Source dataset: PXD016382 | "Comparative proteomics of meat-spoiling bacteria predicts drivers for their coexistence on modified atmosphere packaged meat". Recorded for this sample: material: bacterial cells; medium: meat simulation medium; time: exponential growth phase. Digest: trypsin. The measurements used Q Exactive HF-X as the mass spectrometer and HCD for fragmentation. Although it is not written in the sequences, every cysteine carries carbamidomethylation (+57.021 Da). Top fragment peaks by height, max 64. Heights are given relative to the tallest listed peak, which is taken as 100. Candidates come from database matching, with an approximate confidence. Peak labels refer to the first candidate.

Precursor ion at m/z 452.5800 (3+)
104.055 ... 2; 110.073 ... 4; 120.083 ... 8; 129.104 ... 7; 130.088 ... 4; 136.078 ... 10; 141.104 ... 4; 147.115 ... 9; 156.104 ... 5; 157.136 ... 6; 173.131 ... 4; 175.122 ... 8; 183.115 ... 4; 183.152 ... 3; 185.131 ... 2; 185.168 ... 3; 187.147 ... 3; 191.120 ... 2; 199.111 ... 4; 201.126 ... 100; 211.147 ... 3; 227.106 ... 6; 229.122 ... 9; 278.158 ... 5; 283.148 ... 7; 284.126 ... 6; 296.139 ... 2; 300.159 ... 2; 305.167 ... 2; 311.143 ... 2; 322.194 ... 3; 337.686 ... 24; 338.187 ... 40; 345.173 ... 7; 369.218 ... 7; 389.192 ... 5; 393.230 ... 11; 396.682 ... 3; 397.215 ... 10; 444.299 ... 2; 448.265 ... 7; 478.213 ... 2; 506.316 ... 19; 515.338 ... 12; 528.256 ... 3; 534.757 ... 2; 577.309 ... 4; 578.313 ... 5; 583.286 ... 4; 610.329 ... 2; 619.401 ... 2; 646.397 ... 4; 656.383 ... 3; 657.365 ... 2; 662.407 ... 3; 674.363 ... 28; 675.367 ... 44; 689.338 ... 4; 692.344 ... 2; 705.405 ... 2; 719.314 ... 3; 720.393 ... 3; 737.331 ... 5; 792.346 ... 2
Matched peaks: 175.122 (y1); 322.194 (y2); 393.230 (y3); 506.316 (y4); 619.401 (y5); 296.139 (b3); 737.331 (b7); 305.167 (y2-NH3); 719.314 (b7-H2O); 110.073 (imm. H); 120.083 (imm. F)
Candidate sequences:
* GTHPENTLIAFR | 0.90
Molecular formula: C60H94N18O18; Precursor mass error: +13.9 ppm; Share of listed intensity explained: 13%; Stretches of unproven order: G1-H3, P4-T7